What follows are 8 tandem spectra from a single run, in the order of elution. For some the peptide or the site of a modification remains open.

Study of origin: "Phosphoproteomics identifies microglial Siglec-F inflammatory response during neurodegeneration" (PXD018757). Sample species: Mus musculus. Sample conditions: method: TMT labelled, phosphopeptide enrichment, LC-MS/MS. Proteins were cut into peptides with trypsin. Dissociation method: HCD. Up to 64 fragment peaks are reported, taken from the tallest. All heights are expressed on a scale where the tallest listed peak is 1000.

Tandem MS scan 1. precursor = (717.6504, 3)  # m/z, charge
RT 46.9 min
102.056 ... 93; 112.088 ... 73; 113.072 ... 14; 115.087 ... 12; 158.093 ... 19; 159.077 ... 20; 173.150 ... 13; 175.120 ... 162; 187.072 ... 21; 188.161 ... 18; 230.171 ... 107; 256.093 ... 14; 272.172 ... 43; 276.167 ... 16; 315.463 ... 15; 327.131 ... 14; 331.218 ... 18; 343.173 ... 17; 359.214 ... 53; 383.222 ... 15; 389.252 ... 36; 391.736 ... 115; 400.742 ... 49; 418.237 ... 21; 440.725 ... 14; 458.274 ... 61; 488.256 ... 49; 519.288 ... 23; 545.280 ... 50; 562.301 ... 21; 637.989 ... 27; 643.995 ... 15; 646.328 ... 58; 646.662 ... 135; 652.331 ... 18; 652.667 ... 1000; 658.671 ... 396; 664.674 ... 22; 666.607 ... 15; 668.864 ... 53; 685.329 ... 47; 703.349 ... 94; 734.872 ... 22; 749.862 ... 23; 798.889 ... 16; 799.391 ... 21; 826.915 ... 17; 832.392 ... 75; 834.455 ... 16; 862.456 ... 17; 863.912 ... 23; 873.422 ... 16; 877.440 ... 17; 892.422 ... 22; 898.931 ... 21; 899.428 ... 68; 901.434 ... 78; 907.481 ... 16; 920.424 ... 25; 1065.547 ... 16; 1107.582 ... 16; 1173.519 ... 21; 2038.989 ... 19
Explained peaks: {"y1": 175.12, "y2": 276.17, "y3": 389.25, "y7 2+": 440.73, "b1": 359.21, "b2": 488.26, "b3": 545.28, "b4": 646.33, "b5": 703.35, "b6": 832.39, "y1-NH3": 158.09, "y4-H3PO4": 458.27, "y7-H3PO4 2+": 391.74, "b11-H3PO4": 1173.52, "a1": 331.22, "immonium E": 102.06, "immonium R-NH3": 112.09, "cleaved tag": 230.17}
Candidate: [TMT6plex]-EEGTGESAGGS[Phospho]PARS[Phospho]LTR (probable, 85%); [TMT6plex]-EEGTGES[Phospho]AGGSPARS[Phospho]LTR (unlikely, 15%)
Mods: a TMT 6/10/11-plex tag on the N-terminus, phosphorylation on S11 and phosphorylation on S15; Calculated mass: 2149.9245 Da; Matched intensity: 31%; Protein match: Syntaphilin (Snph, Q80U23); Position in protein: 194-211; Residues the ladder does not order: S7-S11, P12-S15

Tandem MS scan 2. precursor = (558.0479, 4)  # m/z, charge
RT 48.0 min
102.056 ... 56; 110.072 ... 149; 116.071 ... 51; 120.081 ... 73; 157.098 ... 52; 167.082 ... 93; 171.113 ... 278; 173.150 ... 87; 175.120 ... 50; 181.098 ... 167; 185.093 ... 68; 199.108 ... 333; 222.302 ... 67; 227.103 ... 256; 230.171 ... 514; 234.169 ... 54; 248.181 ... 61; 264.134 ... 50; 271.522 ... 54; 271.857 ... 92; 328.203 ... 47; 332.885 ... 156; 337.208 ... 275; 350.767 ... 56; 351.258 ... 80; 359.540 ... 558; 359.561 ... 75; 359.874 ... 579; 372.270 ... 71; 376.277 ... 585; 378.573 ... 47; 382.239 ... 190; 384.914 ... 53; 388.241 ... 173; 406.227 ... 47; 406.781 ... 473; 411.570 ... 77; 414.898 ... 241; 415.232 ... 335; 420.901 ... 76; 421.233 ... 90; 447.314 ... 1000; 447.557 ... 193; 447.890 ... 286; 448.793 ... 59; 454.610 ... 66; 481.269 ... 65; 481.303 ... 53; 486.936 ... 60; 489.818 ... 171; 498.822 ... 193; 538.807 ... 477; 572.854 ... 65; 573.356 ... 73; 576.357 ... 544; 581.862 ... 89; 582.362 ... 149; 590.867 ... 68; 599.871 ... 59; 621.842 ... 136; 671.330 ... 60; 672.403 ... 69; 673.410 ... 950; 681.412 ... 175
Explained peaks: {"y1": 376.28, "y2": 447.31, "y3": 576.36, "y4": 673.41, "y4 2+": 337.21, "b2 2+": 372.27, "y4-H2O 2+": 328.20, "b3-H3PO4 2+": 406.78, "b5-H3PO4 2+": 498.82, "b5-H2O 2+": 538.81, "b7-H3PO4 2+": 590.87, "immonium E": 102.06, "cleaved tag": 230.17}
Candidate: [TMT6plex]-K[TMT6plex]RS[Phospho]PSPSPT[Phospho]PEAK[TMT6plex] (possible, 55%); [TMT6plex]-K[TMT6plex]RS[Phospho]PS[Phospho]PSPTPEAK[TMT6plex] (unlikely, 25%); [TMT6plex]-K[TMT6plex]RS[Phospho]PSPS[Phospho]PTPEAK[TMT6plex] (unlikely, 10%); [TMT6plex]-K[TMT6plex]RSPS[Phospho]PSPT[Phospho]PEAK[TMT6plex] (unlikely, 5%)
Protein match: SWI/SNF complex subunit SMARCC2 (Smarcc2, Q6PDG5); Position in protein: 300-312

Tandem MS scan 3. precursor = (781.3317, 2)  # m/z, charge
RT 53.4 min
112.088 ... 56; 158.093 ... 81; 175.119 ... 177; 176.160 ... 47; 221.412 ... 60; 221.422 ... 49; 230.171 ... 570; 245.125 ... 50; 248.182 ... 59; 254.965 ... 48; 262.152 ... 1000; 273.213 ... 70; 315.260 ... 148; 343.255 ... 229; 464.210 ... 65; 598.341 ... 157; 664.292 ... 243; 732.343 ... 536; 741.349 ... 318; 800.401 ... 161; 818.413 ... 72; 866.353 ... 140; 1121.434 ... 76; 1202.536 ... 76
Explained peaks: {"y1": 175.12, "y2": 262.15, "y4": 464.21, "y6": 664.29, "y8": 866.35, "b1": 343.26, "y1-NH3": 158.09, "y2-NH3": 245.13, "y11-H3PO4": 1121.43, "b4-H3PO4": 598.34, "b6-H3PO4": 800.40, "b10-H3PO4": 1202.54, "a1": 315.26, "precursor-H3PO4 2+": 732.34, "immonium R-NH3": 112.09, "cleaved tag": 230.17}
Candidate: [TMT6plex]-LAS[Phospho]DSDAESDSR (confident, 98%)
Mods: a TMT 6/10/11-plex tag on the N-terminus and phosphorylation on S3; Calculated mass: 1560.6508 Da; Matched intensity: 84%; Protein match: MAP kinase-activating death domain protein (Madd, Q80U28); Position in protein: 815-826; Residues the ladder does not order: A2-D4, S5-D6, A7-E8, S9-D10

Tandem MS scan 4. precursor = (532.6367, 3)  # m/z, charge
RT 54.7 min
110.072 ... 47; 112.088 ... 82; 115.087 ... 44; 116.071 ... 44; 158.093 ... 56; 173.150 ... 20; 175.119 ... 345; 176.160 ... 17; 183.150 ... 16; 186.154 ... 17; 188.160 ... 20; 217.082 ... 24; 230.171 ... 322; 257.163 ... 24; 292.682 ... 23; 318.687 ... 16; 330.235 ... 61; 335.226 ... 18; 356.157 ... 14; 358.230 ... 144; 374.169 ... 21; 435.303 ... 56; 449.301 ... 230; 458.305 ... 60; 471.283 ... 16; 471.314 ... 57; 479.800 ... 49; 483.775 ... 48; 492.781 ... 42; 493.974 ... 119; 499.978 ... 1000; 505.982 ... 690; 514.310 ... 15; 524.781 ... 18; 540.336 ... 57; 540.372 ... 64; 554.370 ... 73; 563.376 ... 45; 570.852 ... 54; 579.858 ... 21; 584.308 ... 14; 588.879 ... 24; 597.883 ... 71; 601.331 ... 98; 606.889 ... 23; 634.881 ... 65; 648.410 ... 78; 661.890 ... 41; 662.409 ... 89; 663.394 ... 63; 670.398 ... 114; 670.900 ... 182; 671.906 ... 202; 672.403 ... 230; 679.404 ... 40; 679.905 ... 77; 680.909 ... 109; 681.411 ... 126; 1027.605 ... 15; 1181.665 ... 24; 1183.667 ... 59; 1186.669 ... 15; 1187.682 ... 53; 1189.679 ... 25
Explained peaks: {"y1": 175.12, "y5": 601.33, "y6 2+": 479.80, "b1": 358.23, "b2": 471.31, "y1-NH3": 158.09, "y3-NH3": 374.17, "y5-NH3": 584.31, "y6-NH3 2+": 471.28, "y7-H3PO4": 1027.61, "y7-H3PO4 2+": 514.31, "y8-H3PO4 2+": 570.85, "b3-H3PO4": 540.34, "b4-H3PO4 2+": 449.30, "b6-H3PO4 2+": 554.37, "b7-H3PO4 2+": 597.88, "b8-H3PO4 2+": 662.41, "a1": 330.24, "precursor-H3PO4 3+": 499.98, "int SE": 217.08, "immonium R-NH3": 112.09, "cleaved tag": 230.17}
Candidate: [TMT6plex]-QLS[Phospho]K[TMT6plex]PLSER (confident, 99%)
Mods: a TMT 6/10/11-plex tag on the N-terminus, phosphorylation on S3 and a TMT 6/10/11-plex tag on K4; Calculated mass: 1594.8850 Da; Matched intensity: 49%; Protein match: Phosphofurin acidic cluster sorting protein 1 (Pacs1, Q8K212); Position in protein: 515-523; Residues the ladder does not order: P5-E8

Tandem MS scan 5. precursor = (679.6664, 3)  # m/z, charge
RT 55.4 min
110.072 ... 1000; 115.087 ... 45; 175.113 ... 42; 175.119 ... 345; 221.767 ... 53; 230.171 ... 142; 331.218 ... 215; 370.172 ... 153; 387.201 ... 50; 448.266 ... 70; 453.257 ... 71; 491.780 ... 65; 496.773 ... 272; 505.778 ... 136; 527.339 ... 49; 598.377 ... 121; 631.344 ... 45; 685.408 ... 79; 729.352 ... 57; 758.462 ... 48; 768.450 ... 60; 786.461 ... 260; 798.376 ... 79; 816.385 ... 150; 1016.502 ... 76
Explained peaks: {"y1": 175.12, "y3": 387.20, "b1": 331.22, "b3": 527.34, "b4": 598.38, "b5": 685.41, "b6": 786.46, "b8 2+": 505.78, "y3-NH3": 370.17, "y7-H3PO4": 729.35, "y8-H3PO4": 816.39, "y10-H3PO4": 1016.50, "b6-H2O": 768.45, "b7-H2O 2+": 453.26, "b8-H2O 2+": 496.77, "a6": 758.46, "immonium H": 110.07, "cleaved tag": 230.17}
Candidate: [TMT6plex]-TPVASTHSISSATT[Phospho]PDR (possible, 60%); [TMT6plex]-TPVASTHSISS[Phospho]ATTPDR (unlikely, 20%); [TMT6plex]-TPVASTHSISSAT[Phospho]TPDR (unlikely, 15%)
Protein match: MAP/microtubule affinity-regulating kinase 3 (Mark3, Q03141); Position in protein: 536-552

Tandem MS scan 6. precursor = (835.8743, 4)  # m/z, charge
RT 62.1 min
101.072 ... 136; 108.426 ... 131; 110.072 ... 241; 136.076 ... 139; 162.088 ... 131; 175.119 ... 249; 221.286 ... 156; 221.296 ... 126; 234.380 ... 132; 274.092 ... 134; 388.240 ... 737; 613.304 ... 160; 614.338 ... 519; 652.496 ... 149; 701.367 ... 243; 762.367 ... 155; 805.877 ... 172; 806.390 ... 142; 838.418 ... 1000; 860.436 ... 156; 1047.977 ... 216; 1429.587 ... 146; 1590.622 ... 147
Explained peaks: {"y1": 175.12, "y5": 613.30, "y7": 838.42, "y13 2+": 762.37, "y14 2+": 805.88, "b2": 388.24, "b4": 614.34, "b5": 701.37, "immonium Q": 101.07, "immonium H": 110.07, "immonium Y": 136.08}
Candidate: [TMT6plex]-GTPESGTS[Phospho]GQSSDTESGYLQSHPQHSVDR (unlikely, 20%); [TMT6plex]-GTPESGTSGQSS[Phospho]DTESGYLQSHPQHSVDR (unlikely, 20%); [TMT6plex]-GTPESGTSGQS[Phospho]SDTESGYLQSHPQHSVDR (unlikely, 15%); [TMT6plex]-GTPESGT[Phospho]SGQSSDTESGYLQSHPQHSVDR (unlikely, 15%)

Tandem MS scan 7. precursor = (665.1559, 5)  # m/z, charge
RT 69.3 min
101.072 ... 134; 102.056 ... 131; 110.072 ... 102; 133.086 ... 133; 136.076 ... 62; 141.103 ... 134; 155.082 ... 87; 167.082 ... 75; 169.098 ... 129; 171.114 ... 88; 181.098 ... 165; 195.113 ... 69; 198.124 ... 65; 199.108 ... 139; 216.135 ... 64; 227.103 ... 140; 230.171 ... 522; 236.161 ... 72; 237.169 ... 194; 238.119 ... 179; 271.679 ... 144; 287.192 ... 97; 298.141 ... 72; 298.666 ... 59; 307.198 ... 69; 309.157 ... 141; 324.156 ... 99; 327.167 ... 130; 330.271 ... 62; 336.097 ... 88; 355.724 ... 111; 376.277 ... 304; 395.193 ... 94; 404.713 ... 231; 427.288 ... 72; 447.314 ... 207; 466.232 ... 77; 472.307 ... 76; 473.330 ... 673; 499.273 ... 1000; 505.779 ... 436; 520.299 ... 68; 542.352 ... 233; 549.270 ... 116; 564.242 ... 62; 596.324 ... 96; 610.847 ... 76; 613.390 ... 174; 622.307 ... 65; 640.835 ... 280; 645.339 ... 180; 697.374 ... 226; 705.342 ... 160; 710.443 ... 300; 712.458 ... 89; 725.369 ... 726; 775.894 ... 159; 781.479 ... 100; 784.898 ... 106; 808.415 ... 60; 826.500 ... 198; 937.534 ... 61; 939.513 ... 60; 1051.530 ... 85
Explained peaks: {"y1": 376.28, "y2": 473.33, "y2 2+": 237.17, "y5": 808.42, "y5 2+": 404.71, "b1": 287.19, "b3": 499.27, "b4": 596.32, "b5": 725.37, "b8": 1051.53, "y3-H3PO4": 542.35, "y3-H3PO4 2+": 271.68, "y4-H3PO4": 613.39, "y4-H3PO4 2+": 307.20, "y5-H3PO4": 710.44, "y5-H3PO4 2+": 355.72, "y6-H3PO4": 781.48, "a5": 697.37, "int AP-CO": 141.10, "int PG": 155.08, "int AP": 169.10, "int PT-CO": 171.11, "int PT-H2O": 181.10, "int PP": 195.11, "int PT": 199.11, "int PE": 227.10, "int PEA": 298.14, "int NPP": 309.16, "int PEP": 324.16, "int PTQ": 327.17, "int PAS[Phospho]": 336.10, "int PPEA": 395.19, "int PPEAA": 466.23, "int K[TMT6plex]N": 472.31, "int PGTVK[TMT6plex]": 712.46, "int PGTVK[TMT6plex]N": 826.50, "immonium Q": 101.07, "immonium E": 102.06, "cleaved tag": 230.17}
Candidate: [TMT6plex]-GPDPEPTQPGTVK[TMT6plex]NPPEAATAPAS[Phospho]PK[TMT6plex] (probable, 90%)
Mods: a TMT 6/10/11-plex tag on the N-terminus, a TMT 6/10/11-plex tag on K13, phosphorylation on S24 and a TMT 6/10/11-plex tag on K26; Calculated mass: 3320.7262 Da; Matched intensity: 72%; Protein match: Neural cell adhesion molecule 1 (Ncam1, P13595); Position in protein: 982-1007; Residues the ladder does not order: P2-D3, P6-Q8, P9-A21, P22-S24

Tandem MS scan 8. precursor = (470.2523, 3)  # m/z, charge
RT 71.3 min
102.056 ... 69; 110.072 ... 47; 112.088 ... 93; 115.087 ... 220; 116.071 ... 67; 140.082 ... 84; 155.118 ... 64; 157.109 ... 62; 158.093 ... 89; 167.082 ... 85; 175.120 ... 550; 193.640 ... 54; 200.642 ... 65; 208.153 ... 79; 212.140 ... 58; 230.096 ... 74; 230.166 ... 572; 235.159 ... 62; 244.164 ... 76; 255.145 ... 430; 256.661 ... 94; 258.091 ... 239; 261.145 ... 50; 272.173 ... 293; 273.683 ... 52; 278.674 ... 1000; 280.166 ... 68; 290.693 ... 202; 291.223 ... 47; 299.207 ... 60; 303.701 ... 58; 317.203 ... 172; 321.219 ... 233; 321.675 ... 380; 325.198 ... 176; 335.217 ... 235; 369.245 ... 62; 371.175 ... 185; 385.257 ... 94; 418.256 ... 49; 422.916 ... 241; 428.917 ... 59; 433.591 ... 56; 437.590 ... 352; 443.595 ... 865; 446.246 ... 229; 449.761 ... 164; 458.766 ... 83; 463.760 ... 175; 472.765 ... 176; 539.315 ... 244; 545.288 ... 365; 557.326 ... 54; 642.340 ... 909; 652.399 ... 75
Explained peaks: {"y1": 175.12, "y2": 272.17, "y3": 385.26, "y4": 545.29, "y5": 642.34, "y5 2+": 321.68, "b1 2+": 193.64, "b2 2+": 244.16, "y1-H2O": 157.11, "y1-NH3": 158.09, "y2-NH3": 255.15, "b2-H2O 2+": 235.16, "b3-H3PO4 2+": 278.67, "b4-H3PO4 2+": 335.22, "b6-H3PO4 2+": 463.76, "precursor-H3PO4 3+": 437.59, "int PC[Carbamidomethyl]-CO": 230.10, "int PC[Carbamidomethyl]": 258.09, "int LPC[Carbamidomethyl]": 371.18, "immonium R-NH3": 112.09}
Candidate: [TMT6plex]-RTS[Phospho]LPC[Carbamidomethyl]IPR (likely, 70%); [TMT6plex]-RT[Phospho]SLPC[Carbamidomethyl]IPR (unlikely, 25%)
Protein match: cGMP-inhibited 3',5'-cyclic phosphodiesterase 3A (Pde3a, Q9Z0X4); Position in protein: 308-316